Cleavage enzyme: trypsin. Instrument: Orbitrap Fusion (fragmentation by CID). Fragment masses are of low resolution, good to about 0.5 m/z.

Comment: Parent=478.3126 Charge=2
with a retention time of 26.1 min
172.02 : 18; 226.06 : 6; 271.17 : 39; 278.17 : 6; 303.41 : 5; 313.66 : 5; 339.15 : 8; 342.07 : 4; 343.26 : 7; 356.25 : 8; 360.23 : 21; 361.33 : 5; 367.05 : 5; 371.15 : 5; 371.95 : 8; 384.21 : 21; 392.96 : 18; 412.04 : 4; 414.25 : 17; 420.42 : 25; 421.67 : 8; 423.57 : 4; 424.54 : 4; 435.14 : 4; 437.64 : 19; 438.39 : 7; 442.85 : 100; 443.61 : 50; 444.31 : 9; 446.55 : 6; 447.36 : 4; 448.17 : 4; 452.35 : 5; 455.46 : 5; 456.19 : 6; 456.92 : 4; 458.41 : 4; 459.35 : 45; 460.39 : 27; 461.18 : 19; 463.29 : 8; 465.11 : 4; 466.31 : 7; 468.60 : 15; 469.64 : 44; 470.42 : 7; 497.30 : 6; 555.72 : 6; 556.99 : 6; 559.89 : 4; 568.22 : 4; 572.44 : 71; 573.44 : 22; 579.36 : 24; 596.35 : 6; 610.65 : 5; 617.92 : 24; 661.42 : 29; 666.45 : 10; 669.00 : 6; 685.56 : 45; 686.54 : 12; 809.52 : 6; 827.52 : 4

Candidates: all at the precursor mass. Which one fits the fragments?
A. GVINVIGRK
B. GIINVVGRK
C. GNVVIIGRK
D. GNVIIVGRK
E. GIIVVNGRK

GNVIIVGRK, option D.

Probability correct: 0.99
Ions assigned: b2 172.02, b3 271.17, a4 356.25, y3 360.23, y3 isotope 361.33, b4 384.21, y7++ 392.96, y4 459.35, prec-H2O++ 469.64, b5 497.30, y5 572.44, y5 isotope 573.44, b6-NH3 579.36, b6 596.35, y6 685.56, y6 isotope 686.54, b8 809.52